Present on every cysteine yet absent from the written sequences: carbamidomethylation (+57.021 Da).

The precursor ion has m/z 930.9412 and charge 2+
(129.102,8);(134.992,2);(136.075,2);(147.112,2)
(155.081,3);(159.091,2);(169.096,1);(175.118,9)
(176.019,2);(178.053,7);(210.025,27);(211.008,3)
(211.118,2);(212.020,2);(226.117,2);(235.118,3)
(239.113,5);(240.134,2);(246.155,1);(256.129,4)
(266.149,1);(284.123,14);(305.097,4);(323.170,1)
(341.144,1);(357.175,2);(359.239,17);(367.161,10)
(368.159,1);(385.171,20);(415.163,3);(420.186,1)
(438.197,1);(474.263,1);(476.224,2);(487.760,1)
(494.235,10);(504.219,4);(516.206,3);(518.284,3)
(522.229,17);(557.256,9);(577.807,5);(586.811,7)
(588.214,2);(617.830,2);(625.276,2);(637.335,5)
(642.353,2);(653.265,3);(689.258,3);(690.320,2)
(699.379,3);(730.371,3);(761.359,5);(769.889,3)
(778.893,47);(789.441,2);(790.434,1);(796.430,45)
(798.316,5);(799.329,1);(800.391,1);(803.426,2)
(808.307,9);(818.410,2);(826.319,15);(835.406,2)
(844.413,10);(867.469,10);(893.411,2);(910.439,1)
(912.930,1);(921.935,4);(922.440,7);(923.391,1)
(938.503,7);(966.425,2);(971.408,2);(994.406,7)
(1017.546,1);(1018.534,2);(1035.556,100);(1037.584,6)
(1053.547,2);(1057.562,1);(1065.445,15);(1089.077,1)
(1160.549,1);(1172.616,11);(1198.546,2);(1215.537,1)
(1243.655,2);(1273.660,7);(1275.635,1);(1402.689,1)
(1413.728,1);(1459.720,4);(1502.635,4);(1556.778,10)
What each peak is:
- 175.12: y1
- 246.16: y2
- 359.24: y3
- 474.26: y4
- 642.35: y6
- 699.38: y7
- 796.43: y8
- 867.47: y9
- 938.50: y10
- 1035.56: y11
- 518.28: y11++
- 1172.62: y12
- 586.81: y12++
- 1273.66: y13
- 637.34: y13++
- 1459.72: y15
- 730.37: y15++
- 1556.78: y16
- 778.89: y16++
- 844.41: y17++
- 305.10: b2
- 588.21: b5
- 689.26: b6
- 826.32: b7
- 994.41: b9
- 1065.45: b10
- 1502.64: b15
- 1017.55: y11-H2O
- 1018.53: y11-NH3
- 577.81: y12-H2O++
- 769.89: y16-H2O++
- 835.41: y17-H2O++
- 808.31: b7-H2O
- 798.32: a7
- 966.43: a9
- 921.94: prec-H2O++
- 155.08: int. PG
- 169.10: int. PA
- 211.12: int. TH-CO
- 226.12: int. APG
- 235.12: int. HP
- 239.11: int. TH
- 240.13: int. PAA
- 284.12: int. PGE
- 323.17: int. APGP
- 341.14: int. GPAD
- 368.16: int. ETH
- 385.17: int. PGET
- 415.16: int. MPGE
- 438.20: int. PGPAD
- 522.23: int. PGETH
- 799.33: a7 isotope
- 922.44: prec-H2O++ isotope
Peptide matches:
1. [+42.0106]-MMPGETHPAAPGPADLAR | 99%
Elemental formula: C79H125N23O25S2
Mass error: +1.1 ppm
Protein: Little elongation complex subunit 1 (Ice1, E9Q286)
Protein positions: 1-18
Species: Mus musculus
Precursor neutral mass: 1859.868 Da

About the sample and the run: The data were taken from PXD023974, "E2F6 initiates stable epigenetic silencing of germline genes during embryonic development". The sample was prepared from Mus musculus. Sample conditions: strain: E14TG2a embryonic stem cells; material: nuclear extract; genotype: 3xHA-E2F6 expressing; treatment: anti-HA immunoprecipitation. Data acquired on Q Exactive Plus.